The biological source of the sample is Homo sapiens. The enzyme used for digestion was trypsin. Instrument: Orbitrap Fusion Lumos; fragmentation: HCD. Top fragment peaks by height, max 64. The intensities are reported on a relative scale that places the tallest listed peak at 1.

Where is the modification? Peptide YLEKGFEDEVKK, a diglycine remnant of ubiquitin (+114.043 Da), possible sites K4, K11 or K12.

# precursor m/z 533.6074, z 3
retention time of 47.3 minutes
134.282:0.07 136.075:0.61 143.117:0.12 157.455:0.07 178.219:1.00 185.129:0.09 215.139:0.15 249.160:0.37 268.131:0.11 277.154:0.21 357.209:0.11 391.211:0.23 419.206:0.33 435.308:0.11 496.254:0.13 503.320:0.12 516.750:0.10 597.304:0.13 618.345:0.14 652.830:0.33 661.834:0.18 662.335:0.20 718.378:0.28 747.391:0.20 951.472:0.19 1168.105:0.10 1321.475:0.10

Position of the modification: K4. Written out: YLEK[+114.0429]GFEDEVKK. Ion(s) y5 at 618.345, y6 at 747.391 and y8 at 951.472: match for K4, no match for K11. A modification at K4 accounts for y5 at 618.345, y6 at 747.391 and y8 at 951.472, whereas one at K12 does not.

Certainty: 99%
Fragment matches: y4 at 503.320, y5 at 618.345, y6 at 747.391, y8 at 951.472, y9 2+ at 597.304, y10 2+ at 661.834, y11 2+ at 718.378, b2 at 277.154, y10-H2O 2+ at 652.830, a2 at 249.160, immonium Y at 136.075, y10 2+ isotope at 662.335